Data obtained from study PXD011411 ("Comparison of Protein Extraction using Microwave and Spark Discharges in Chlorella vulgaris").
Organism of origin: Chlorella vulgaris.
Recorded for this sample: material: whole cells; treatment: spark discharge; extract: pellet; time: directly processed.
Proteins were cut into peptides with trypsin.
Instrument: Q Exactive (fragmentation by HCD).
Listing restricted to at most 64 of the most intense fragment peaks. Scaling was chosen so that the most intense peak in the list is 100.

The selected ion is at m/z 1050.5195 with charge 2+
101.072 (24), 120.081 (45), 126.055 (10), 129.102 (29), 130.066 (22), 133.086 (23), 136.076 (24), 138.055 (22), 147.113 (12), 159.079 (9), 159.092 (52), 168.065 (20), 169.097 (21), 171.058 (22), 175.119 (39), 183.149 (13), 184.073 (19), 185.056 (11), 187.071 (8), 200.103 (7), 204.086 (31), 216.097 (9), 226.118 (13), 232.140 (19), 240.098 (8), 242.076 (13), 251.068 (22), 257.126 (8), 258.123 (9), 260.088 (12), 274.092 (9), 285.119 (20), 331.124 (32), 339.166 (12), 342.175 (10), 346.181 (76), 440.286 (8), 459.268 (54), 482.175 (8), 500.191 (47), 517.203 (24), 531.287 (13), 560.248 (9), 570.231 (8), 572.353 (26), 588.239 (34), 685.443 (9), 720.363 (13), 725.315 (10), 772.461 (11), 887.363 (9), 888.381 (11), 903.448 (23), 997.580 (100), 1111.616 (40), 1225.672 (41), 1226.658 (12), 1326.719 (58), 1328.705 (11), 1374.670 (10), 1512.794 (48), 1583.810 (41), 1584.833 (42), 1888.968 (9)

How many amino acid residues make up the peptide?
It contains 19 residues.

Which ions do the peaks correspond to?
{"Q immonium": 101.072, "W immonium": 159.092, "y1+": 175.119, "b2-H2O+": 185.056, "internal TN": 216.097, "internal PQ": 226.118, "y2+": 232.140, "b3-H2O+": 242.076, "internal AW": 258.123, "b3+": 260.088, "b4+": 331.124, "y3+": 346.181, "y4+": 459.268, "b5+": 517.203, "a6+": 560.248, "b6-H2O+": 570.231, "y5+": 572.353, "b6+": 588.239, "y6+": 685.443, "y7+": 772.461, "y9+": 997.580, "y10+": 1111.616, "y11+": 1225.672, "y12+": 1326.719, "y13+": 1512.794, "y14+": 1583.810}

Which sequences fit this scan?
{"DSGAWAWTNNPQSLLINGR": "confident"}

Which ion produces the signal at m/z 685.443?
The peak at m/z 685.443 is y6+: the last 6 residues (LLINGR), charge 1+.

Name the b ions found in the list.
b3, b4, b5 and b6.

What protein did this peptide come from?
Laccase (D9Q98_003623, A0A9D4YZ51), residues 239 to 257.

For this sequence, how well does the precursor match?
The error is +2.9 ppm relative to the theoretical m/z of 1050.5165.